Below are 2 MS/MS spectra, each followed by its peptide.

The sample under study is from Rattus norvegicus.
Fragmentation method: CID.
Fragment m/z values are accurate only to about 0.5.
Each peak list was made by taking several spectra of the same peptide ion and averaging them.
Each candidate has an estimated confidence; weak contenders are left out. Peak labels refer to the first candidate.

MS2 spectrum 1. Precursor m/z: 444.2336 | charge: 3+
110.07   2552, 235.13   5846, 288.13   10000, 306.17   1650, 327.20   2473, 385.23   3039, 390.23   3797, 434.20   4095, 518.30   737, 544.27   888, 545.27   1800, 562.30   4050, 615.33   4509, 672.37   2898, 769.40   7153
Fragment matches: 390.23 (y(4)), 518.30 (y(5)), 615.33 (y(6)), 672.37 (y(7)), 769.40 (y(8)), 385.23 (y(8)++), 235.13 (b(2)), 306.17 (b(3)), 434.20 (b(4)), 562.30 (b(5)), 288.13 (b(3)-H2O), 544.27 (b(5)-H2O), 545.27 (b(5)-NH3), 110.07 (H immonium)
Putative peptide: HPAQQPGPQTAAK - 0.99
Modified residues: none | Molecular formula: C57H91N19O18 | Calculated monoisotopic mass: 1329.6789 Da | From protein: Protein piccolo (Pclo, Q9JKS6) | Protein positions: 356-368

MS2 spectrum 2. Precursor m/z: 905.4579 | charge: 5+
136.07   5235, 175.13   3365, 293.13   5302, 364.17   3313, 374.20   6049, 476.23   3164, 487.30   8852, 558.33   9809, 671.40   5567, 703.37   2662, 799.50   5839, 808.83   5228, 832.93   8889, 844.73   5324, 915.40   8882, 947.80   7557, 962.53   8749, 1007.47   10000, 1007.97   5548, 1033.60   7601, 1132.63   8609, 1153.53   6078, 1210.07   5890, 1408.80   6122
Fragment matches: 175.13 (y(1)), 374.20 (y(3)), 487.30 (y(4)), 558.33 (y(5)), 671.40 (y(6)), 799.50 (y(7)), 962.53 (y(8)), 1033.60 (y(9)), 1132.63 (y(10)), 1408.80 (y(12)), 832.93 (y(15)++), 476.23 (b(4)), 808.83 (b(13)++), 915.40 (b(15)++), 1153.53 (b(19)++), 1210.07 (b(20)++), 844.73 (b(21)+++), 1007.47 (b(17)++ or a(8)), 136.07 (Y immonium)
Putative peptide: SNHHYC[Carbamidomethyl]HVFTAFDVNLAYEIILTLGQAFEVAYQLALQAR - 0.90
Modified residues: carbamidomethylation on C6 | Molecular formula: C208H308N54O58S | Calculated monoisotopic mass: 4522.2532 Da | From protein: Ankyrin repeat and sterile alpha motif domain-containing protein 1B (Anks1b, P0C6S7) | Protein positions: 1155-1193